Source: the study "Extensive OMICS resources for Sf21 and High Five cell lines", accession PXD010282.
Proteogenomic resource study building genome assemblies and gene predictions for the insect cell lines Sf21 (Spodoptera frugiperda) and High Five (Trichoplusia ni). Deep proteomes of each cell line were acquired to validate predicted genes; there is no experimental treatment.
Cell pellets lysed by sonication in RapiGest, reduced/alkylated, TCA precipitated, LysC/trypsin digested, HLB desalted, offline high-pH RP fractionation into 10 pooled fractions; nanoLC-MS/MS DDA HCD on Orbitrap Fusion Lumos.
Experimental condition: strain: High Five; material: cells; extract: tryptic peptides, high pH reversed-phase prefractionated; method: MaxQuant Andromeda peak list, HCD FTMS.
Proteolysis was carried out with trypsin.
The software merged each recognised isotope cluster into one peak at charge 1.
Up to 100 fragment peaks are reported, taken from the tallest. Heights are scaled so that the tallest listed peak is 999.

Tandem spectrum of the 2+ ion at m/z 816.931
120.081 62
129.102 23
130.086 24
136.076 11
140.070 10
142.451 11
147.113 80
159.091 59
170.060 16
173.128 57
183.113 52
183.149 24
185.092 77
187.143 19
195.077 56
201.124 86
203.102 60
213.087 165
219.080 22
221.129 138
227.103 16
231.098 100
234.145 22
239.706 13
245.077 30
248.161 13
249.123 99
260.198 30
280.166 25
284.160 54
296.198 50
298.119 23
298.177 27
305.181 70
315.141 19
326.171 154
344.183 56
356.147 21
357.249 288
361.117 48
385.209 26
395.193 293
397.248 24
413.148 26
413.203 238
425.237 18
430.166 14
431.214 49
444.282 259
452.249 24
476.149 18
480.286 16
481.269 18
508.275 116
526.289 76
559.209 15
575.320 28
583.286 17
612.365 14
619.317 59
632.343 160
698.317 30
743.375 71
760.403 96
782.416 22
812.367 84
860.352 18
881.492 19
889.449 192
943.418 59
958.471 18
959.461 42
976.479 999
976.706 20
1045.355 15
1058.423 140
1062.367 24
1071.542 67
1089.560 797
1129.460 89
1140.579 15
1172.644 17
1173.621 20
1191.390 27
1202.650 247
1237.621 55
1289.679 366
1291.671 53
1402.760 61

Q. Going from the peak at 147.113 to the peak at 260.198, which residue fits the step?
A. The spacing of 113.085 matches leucine or isoleucine (L/I), whose residue mass is 113.084.

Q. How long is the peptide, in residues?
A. 15 amino acid residues.

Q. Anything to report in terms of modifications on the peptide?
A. No, nothing to report.

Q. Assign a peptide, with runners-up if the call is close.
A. ETLSLLSEQGMSPLK
Posterior probability: 99%

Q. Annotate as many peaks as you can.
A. y1-H2O (129.102) | y1-NH3 (130.086) | y1 (147.113) | internal LS-CO (173.128) | internal LS-H2O (183.113) | internal SP (185.092) | internal LS (201.124) | a2 (203.102) | b2-H2O (213.087) | internal MS (219.080) | b2 (231.098) | y2 (260.198) | internal SPL-H2O (280.166) | internal SPL (298.177) | b3-H2O (326.171) | b3 (344.183) | y3 (357.249) | b4-H2O (413.203) | b4 (431.214) | y4 (444.282) | b5-H2O (526.289) | y5 (575.320) | y6 (632.343) | y7-NH3 (743.375) | y7 (760.403) | y8 (889.449) | y9-H2O (958.471) | y9-NH3 (959.461) | y9 (976.479) | y10-H2O (1071.542) | y10 (1089.560) | y11 (1202.650) | y12 (1289.679) | y13 (1402.760)

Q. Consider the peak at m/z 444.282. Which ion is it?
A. The signal at m/z 444.282 is annotated y4: the last 4 residues (SPLK), charge 1+.